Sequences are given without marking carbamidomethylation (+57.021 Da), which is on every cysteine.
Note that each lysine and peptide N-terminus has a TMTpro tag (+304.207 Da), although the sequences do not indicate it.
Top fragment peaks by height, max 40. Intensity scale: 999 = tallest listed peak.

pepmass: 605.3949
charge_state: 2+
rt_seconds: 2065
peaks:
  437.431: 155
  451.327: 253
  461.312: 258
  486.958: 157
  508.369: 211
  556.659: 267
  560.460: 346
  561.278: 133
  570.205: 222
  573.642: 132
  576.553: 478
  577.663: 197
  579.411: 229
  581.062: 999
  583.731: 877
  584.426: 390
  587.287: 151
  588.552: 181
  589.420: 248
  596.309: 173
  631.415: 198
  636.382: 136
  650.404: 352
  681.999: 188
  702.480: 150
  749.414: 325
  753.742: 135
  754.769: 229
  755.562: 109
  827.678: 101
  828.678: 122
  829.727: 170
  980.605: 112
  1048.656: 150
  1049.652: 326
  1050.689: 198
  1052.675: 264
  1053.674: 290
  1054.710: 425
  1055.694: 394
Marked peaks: 451.327 is y1 | 650.404 is y4 | 461.312 is b2 | 631.415 is b4
Match: GVVAAGK
Certainty: fairly high
Modified residues: only the fixed ones; Chemical formula: C42[13C]14H98N10[15N]4O14; Theoretical neutral mass: 1208.7738 Da; Mass error: +1.2 ppm; Explained intensity: 10%; Organism: Homo sapiens; Precursor neutral mass: 1208.775 Da; Residues the ladder does not order: G1-V2, A5-G6

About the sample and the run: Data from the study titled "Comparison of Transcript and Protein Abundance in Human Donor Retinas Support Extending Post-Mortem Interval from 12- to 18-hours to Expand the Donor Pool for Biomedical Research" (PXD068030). The biological material was derived from Homo sapiens. The sample: material: retina (macular punch inferior to fovea); mixed in multiplex: post-mortem interval 12 h and 18 h, 7 donors; fraction: high pH fraction 29% acetonitrile. Proteins were proteolysed with trypsin. Instrument: Orbitrap Eclipse, CID.